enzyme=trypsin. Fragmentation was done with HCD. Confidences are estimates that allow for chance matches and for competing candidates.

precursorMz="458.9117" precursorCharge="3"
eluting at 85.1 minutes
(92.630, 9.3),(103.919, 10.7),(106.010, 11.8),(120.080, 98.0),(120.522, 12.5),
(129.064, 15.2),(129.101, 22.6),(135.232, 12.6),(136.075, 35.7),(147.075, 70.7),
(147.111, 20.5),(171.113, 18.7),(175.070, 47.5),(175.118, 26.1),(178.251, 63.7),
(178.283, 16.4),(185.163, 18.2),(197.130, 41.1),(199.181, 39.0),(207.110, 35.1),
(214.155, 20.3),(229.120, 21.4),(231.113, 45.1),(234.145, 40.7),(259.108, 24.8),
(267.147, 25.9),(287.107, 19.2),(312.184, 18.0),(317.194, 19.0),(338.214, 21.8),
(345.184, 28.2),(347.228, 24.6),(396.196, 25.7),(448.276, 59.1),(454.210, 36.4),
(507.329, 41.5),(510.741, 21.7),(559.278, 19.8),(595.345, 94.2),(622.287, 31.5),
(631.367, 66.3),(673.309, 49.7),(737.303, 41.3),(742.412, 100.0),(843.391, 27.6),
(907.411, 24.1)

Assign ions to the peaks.
y1 +R	175.118
y2 +H	312.184
y4 +YM[+15.9949]	622.287
y5 +D	737.303
y7 +GL	907.411
y7++	454.210
y8++ +L	510.741
y5-CH4SO	673.309
b3-NH3	338.214
b5-H2O	507.329
a2	214.155
immonium Y	136.075

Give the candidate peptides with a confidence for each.
QLLLGLDYM[+15.9949]HR
P(correct): 99%
Probably mixed in: SSFFTLSK, charge 2, m/z 458.74; its peaks: y1 147.111, b2 175.070, y2 234.145, y3 347.228, y4 448.276, y5 595.345, y6 742.412